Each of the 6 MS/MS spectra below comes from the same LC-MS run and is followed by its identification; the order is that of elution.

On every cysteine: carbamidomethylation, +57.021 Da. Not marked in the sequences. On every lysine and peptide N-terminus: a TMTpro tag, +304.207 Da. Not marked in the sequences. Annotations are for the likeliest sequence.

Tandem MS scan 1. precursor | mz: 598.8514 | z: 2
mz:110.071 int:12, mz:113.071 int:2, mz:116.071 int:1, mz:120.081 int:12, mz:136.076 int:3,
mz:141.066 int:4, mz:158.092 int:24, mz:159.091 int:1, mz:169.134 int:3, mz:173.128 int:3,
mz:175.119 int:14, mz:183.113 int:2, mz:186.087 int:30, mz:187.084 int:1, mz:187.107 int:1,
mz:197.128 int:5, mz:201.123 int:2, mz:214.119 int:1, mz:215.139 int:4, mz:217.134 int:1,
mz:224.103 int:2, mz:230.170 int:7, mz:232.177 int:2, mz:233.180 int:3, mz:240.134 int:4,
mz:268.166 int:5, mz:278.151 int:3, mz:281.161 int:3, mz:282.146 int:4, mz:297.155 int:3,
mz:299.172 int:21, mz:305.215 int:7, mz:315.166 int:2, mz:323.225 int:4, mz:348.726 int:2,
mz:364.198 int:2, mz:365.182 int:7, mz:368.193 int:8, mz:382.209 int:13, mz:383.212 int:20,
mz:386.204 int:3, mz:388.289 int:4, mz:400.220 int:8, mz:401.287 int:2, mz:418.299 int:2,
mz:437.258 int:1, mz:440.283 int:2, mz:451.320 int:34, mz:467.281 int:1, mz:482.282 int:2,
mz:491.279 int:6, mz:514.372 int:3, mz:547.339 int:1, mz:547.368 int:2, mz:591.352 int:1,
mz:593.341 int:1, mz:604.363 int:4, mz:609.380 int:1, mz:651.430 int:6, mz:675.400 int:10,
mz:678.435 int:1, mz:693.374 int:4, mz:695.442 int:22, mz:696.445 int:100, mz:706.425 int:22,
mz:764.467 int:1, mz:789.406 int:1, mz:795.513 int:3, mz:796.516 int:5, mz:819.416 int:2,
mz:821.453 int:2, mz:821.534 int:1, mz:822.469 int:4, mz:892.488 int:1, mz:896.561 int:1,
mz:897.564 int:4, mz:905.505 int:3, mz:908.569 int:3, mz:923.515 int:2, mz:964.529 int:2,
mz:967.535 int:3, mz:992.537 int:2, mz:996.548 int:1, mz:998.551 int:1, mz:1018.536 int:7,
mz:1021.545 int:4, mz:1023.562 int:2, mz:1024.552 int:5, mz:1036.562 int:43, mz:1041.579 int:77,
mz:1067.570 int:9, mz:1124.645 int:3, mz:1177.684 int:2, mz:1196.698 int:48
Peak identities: 120.081 is F immonium; 158.092 is y1-NH3; 175.119 is y1; 305.215 is whole tag; 491.279 is b2; 593.341 is y5; 604.363 is b3; 675.400 is b4; 706.425 is y6; 821.453 is y7; 822.469 is b5; 905.505 is b6-H2O; 923.515 is b6; 1196.698 is parent
Matches:
1. ADLAFTVR, probability 90%
Modifications: only the fixed ones
Monoisotopic mass: 1195.6886 Da
Bond coverage: 7 of 7
Organism: Rattus norvegicus
Measured neutral mass: 1195.688 Da

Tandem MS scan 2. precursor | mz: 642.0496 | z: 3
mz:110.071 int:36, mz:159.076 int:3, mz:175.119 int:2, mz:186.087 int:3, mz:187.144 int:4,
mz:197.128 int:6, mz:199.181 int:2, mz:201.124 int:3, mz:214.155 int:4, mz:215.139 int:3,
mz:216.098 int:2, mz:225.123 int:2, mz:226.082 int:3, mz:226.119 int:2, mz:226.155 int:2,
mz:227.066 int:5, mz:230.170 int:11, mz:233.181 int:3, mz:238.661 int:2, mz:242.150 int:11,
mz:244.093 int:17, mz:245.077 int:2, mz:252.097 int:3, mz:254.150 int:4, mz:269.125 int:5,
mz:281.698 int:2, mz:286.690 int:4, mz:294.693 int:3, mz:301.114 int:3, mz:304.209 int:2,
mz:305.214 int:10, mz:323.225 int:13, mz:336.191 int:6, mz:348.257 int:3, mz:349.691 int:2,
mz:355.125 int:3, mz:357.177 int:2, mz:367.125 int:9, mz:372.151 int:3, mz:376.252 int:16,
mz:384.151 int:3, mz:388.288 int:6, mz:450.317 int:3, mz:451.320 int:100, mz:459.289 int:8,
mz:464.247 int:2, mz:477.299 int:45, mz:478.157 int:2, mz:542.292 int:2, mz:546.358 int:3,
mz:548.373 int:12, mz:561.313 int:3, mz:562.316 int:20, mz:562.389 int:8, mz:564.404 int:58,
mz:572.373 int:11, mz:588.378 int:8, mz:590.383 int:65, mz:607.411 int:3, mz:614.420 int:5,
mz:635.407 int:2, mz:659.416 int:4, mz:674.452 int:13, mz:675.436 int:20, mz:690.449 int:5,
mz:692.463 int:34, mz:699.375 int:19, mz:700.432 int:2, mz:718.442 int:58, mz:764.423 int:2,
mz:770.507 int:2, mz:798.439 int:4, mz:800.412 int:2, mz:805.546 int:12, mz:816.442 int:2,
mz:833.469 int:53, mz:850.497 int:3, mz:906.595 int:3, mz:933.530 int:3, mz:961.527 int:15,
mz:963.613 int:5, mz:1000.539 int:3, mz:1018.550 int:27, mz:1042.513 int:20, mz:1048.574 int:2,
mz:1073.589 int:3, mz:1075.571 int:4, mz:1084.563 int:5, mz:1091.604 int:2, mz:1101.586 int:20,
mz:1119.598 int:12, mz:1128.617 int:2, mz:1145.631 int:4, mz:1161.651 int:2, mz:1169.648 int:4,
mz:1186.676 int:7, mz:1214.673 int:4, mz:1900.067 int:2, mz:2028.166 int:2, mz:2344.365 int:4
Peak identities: 159.076 is int(GT); 186.087 is int(QG); 187.144 is int(TI-CO); 197.128 is int(TI-H2O); 214.155 is int(IQ-CO); 215.139 is int(TI); 216.098 is int(QD-CO); 242.150 is int(IQ); 244.093 is int(QD); 301.114 is int(DQG); 305.214 is whole tag; 348.257 is a1; 357.177 is int(IQD); 372.151 is int(QDQ); 376.252 is b1; 451.320 is y1; 459.289 is b2-H2O; 477.299 is b2; 562.389 is a3; 564.404 is y2; 572.373 is b3-H2O; 590.383 is b3; 674.452 is y3-H2O; 675.436 is y3-NH3; 690.449 is a4; 692.463 is y3; 700.432 is b4-H2O; 718.442 is b4; 805.546 is y4; 816.442 is b5-NH3; 833.469 is b5; 906.595 is y5; 933.530 is a6; 961.527 is b6; 963.613 is y6; 1000.539 is b7-H2O; 1018.550 is b7; 1091.604 is a8; 1101.586 is b8-H2O; 1119.598 is b8; 1214.673 is b9-H2O
Matches:
1. ATIQDQGTLQIK, probability 99%
Modifications: only the fixed ones
Monoisotopic mass: 1923.1286 Da
Bond coverage: 11 of 11
Organism: Rattus norvegicus
Measured neutral mass: 1923.127 Da

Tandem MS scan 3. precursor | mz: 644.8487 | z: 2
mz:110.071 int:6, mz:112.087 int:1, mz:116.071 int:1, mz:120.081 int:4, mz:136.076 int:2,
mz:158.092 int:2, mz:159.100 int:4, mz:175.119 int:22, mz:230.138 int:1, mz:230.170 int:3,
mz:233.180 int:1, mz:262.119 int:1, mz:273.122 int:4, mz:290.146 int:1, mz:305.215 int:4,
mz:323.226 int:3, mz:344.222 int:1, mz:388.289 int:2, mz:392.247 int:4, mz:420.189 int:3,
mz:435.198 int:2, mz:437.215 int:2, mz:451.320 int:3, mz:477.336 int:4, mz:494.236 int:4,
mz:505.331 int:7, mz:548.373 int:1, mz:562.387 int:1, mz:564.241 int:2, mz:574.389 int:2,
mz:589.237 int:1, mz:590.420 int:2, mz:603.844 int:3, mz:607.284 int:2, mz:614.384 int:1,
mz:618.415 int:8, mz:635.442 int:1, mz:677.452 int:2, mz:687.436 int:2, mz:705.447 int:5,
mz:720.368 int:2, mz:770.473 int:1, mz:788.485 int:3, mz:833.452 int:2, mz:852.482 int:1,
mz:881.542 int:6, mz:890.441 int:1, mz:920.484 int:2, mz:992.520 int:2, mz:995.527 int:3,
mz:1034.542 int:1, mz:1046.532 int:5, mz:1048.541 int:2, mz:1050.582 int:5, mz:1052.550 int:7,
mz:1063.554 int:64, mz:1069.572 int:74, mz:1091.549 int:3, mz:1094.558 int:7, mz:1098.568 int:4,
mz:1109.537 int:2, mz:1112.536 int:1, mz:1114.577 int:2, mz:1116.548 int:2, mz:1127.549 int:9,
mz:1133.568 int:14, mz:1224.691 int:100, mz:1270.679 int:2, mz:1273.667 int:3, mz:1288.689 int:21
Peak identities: 112.087 is R-NH3 immonium; 120.081 is F immonium; 158.092 is y1-NH3; 175.119 is y1; 273.122 is y2-NH3; 290.146 is y2; 305.215 is whole tag; 392.247 is b1; 420.189 is y3-NH3; 437.215 is y3; 477.336 is a2; 505.331 is b2; 590.420 is a3; 607.284 is y5-CH4SO; 618.415 is b3; 677.452 is a4; 687.436 is b4-H2O; 705.447 is b4; 720.368 is y6-CH4SO; 788.485 is b5-CH4SO; 833.452 is y7-CH4SO; 852.482 is b5; 1050.582 is b7-CH4SO; 1114.577 is b7; 1288.689 is parent
Matches:
1. SIISM(+15.99)FDR, probability 99%
Modifications: oxidation on M5
Monoisotopic mass: 1287.6818 Da
Bond coverage: 7 of 7
Measured neutral mass: 1287.683 Da

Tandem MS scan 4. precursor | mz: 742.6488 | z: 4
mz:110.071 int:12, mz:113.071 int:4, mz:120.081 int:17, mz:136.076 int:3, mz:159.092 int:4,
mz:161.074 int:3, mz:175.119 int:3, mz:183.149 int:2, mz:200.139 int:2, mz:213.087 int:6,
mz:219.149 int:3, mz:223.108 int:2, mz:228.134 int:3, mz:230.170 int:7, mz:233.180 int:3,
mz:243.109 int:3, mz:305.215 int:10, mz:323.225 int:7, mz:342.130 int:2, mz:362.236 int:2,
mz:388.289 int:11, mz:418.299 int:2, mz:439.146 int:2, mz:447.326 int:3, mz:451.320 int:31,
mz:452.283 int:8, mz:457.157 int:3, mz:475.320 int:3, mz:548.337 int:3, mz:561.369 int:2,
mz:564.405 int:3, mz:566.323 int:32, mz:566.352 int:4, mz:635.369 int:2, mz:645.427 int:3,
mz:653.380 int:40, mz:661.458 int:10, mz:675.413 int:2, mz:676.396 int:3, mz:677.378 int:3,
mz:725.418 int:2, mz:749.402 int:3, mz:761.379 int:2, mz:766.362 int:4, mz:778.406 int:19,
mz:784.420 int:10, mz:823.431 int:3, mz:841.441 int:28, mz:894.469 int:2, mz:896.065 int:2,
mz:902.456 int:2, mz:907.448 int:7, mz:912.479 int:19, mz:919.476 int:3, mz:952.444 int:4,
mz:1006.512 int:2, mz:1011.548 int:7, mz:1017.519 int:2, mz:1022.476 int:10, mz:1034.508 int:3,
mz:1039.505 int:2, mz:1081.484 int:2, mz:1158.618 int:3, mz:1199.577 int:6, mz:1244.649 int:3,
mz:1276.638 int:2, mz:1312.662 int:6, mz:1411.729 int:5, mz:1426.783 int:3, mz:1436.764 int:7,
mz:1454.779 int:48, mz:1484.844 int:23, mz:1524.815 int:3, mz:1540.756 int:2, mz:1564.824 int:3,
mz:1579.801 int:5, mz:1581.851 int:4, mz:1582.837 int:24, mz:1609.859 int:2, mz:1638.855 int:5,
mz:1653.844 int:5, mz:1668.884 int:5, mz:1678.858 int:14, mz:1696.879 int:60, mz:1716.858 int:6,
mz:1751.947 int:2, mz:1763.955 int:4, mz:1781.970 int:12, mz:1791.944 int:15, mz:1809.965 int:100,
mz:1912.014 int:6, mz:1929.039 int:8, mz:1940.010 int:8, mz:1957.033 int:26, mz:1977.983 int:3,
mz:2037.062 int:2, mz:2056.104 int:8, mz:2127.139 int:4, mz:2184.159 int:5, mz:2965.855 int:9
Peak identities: 120.081 is F immonium; 200.139 is int(NL-CO); 213.087 is int(PD); 228.134 is int(NL); 243.109 is int(QN); 305.215 is whole tag; 342.130 is int(PDE); 451.320 is y1; 452.283 is b1; 457.157 is int(PDED); 548.337 is y2-H2O; 561.369 is int(KQ); 566.323 is b2; 566.352 is y2; 635.369 is y3-H2O; 653.380 is y3; 675.413 is int(KQN); 676.396 is int(DKQ); 677.378 is int(EDK); 761.379 is b4-NH3; 778.406 is b4; 784.420 is y4; 823.431 is y5-H2O; 841.441 is y5; 894.469 is y6-H2O; 907.448 is b5; 912.479 is y6; 1011.548 is y7; 1017.519 is int(PDEDKQ); 1022.476 is b6; 1158.618 is y8; 1426.783 is a7; 1436.764 is b7-H2O; 1454.779 is b7; 1564.824 is b8-H2O; 1582.837 is b8; 1668.884 is a9; 1678.858 is b9-H2O; 1696.879 is b9; 1781.970 is a10; 1791.944 is b10-H2O; 1809.965 is b10; 1929.039 is a11; 1940.010 is b11-NH3; 1957.033 is b11; 2056.104 is b12; 2127.139 is b13; 2184.159 is b14
Matches:
1. FNPDEDKQNLFVAGMSDK, probability 99%
Modifications: only the fixed ones
Monoisotopic mass: 2966.5629 Da
Bond coverage: 16 of 17
Measured neutral mass: 2966.566 Da

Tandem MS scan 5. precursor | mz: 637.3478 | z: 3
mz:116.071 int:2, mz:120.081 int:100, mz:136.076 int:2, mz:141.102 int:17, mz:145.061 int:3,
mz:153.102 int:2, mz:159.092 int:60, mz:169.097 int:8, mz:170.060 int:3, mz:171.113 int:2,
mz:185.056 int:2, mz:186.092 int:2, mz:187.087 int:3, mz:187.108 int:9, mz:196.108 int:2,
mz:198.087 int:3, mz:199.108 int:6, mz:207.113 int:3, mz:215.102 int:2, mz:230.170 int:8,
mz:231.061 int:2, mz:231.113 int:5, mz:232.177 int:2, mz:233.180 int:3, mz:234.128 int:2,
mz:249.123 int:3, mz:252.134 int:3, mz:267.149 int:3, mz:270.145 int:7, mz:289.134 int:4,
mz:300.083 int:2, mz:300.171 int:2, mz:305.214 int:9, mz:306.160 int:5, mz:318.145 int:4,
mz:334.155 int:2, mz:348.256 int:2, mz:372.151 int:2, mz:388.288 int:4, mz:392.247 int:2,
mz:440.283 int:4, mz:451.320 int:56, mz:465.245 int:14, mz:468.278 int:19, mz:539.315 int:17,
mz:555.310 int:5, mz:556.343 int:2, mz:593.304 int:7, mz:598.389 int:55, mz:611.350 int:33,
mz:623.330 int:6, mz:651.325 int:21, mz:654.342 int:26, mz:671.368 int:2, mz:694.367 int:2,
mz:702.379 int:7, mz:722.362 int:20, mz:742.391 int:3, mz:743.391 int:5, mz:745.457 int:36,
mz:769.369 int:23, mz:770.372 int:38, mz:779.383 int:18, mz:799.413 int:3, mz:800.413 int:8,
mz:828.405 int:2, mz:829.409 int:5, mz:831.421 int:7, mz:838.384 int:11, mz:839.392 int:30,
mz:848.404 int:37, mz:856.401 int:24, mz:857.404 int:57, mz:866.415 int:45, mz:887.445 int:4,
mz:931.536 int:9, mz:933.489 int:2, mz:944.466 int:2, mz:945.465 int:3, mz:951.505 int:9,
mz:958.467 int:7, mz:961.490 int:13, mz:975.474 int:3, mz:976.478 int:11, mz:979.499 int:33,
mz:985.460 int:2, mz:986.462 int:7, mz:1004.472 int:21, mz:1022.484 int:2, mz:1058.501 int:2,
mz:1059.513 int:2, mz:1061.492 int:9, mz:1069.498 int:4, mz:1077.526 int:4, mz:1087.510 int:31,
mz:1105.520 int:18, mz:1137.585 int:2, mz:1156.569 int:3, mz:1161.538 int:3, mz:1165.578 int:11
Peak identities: 120.081 is F immonium; 145.061 is int(GS); 159.092 is W immonium; 300.171 is int(LW); 305.214 is whole tag; 306.160 is int(WF-CO); 334.155 is int(WF); 451.320 is y1; 465.245 is b1; 598.389 is y2; 623.330 is a2; 651.325 is b2; 694.367 is a3; 722.362 is b3; 745.457 is y3; 779.383 is b4; 848.404 is b5-H2O; 866.415 is b5; 931.536 is y4; 951.505 is a6; 961.490 is b6-H2O; 979.499 is b6; 1137.585 is a7; 1165.578 is b7
Matches:
1. CWAGSLWFFK, probability 99%
Modifications: only the fixed ones
Monoisotopic mass: 1909.0206 Da
Bond coverage: 9 of 9
Organism: Rattus norvegicus
Measured neutral mass: 1909.022 Da

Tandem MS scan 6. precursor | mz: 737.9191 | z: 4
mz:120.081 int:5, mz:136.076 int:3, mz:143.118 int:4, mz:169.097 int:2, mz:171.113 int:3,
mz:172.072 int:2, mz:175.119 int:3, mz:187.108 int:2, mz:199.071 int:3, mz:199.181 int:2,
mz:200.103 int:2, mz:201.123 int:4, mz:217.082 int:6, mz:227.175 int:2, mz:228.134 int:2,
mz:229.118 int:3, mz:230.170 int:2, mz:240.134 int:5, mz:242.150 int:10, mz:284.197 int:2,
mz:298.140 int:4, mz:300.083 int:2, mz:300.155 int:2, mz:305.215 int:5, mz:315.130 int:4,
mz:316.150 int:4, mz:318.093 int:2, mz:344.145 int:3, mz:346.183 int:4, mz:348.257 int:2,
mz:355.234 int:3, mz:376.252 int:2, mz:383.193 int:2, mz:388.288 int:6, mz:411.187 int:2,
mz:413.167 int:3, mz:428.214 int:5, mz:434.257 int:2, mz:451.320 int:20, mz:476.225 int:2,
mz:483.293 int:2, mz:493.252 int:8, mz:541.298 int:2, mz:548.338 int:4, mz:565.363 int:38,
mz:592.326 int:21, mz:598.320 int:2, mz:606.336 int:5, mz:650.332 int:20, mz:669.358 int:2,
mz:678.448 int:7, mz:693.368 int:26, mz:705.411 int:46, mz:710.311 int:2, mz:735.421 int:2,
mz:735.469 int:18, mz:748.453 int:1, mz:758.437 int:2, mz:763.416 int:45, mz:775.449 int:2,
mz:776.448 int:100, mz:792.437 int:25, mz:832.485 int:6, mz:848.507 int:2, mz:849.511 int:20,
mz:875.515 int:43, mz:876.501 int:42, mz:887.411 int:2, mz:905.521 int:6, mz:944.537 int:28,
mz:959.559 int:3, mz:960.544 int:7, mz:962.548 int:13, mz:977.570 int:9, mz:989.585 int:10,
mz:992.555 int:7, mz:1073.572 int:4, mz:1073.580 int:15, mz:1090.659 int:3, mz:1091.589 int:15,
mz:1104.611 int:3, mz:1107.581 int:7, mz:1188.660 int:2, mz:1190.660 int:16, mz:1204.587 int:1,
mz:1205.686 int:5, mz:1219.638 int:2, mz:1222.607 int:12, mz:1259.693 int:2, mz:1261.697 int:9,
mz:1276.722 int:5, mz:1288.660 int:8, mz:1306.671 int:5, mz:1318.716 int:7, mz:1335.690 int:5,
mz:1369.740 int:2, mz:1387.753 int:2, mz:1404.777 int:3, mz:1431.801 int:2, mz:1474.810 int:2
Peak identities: 143.118 is int(AV-CO); 169.097 is int(VS-H2O); 171.113 is int(AV); 172.072 is int(NG); 187.108 is int(VS); 199.071 is int(SE-H2O); 199.181 is int(LL-CO); 200.103 is int(QA); 201.123 is int(EV-CO); 217.082 is int(SE); 227.175 is int(LL); 228.134 is int(LN); 229.118 is int(EV); 242.150 is int(LQ); 284.197 is int(LAV); 298.140 is int(VSE-H2O); 300.155 is int(EVA); 305.215 is whole tag; 315.130 is int(QAD); 316.150 is int(VSE); 348.257 is a1; 355.234 is int(LLQ); 376.252 is b1; 428.214 is int(LQAD); 451.320 is y1; 548.338 is y2-NH3; 565.363 is y2; 592.326 is b3; 678.448 is y3; 705.411 is b4; 735.469 is y4; 748.453 is a5; 758.437 is b5-H2O; 776.448 is b5; 832.485 is y5-NH3; 849.511 is y5; 875.515 is b6; 944.537 is b7-H2O; 960.544 is y6-NH3; 962.548 is b7; 977.570 is y6; 1073.580 is b8-H2O; 1090.659 is y7; 1091.589 is b8; 1188.660 is y8-NH3; 1190.660 is b9; 1205.686 is y8; 1259.693 is y9-NH3; 1261.697 is b10; 1276.722 is y9; 1318.716 is b11; 1387.753 is y10-NH3; 1404.777 is y10; 1431.801 is b12
Matches:
1. ASELAVSEVAGLLQADLQNGLNK, probability 99%
Modifications: only the fixed ones
Monoisotopic mass: 2947.6475 Da
Bond coverage: 21 of 22
Organism: Rattus norvegicus
Measured neutral mass: 2947.647 Da

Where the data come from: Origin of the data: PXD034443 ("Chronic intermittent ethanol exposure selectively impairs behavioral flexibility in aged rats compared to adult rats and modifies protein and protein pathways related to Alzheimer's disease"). Source species: Rattus norvegicus. Recorded for this sample: material: hippocampus; time: young adult (8 weeks old at start); tmt mix: ethanol gavage and water gavage rats; fraction: 5. The proteins underwent trypsin digestion. The instrument used was Q Exactive HF.